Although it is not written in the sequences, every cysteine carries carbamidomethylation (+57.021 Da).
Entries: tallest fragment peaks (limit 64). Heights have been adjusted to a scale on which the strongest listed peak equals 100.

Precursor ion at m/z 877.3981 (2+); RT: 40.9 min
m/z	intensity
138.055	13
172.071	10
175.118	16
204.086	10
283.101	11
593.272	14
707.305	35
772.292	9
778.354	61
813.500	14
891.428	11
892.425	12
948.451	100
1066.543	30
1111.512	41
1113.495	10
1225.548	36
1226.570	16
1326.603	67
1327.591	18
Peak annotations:
ion	m/z
y1 +R	175.118
y5	593.272
y6 +N	707.305
y7 +A	778.354
y8 +L	891.428
y9 +G	948.451
y10 +Y	1111.512
y11 +N	1225.548
y12 +T	1326.603
b2 +GN	172.071
b4-NH3	283.101
y8+i	892.425
Proposed sequence: GNAGQTNYGLANSAMER
Posterior probability: 0.99
Molecular formula: C70H112N24O27S | Theoretical neutral mass: 1752.7849 Da | Mass error: -1.9 ppm | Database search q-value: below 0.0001 | Protein: Fatty acid synthase (100121447, A0A7M7GC03) | Organism: Nasonia vitripennis | Observed mass: 1752.782 Da

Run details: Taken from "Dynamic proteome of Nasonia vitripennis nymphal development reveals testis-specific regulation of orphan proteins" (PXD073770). This one is from Nasonia vitripennis. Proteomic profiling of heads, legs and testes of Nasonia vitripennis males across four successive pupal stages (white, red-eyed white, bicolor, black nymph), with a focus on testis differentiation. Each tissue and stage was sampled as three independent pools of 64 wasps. Digested with trypsin. Recorded on Q Exactive HF.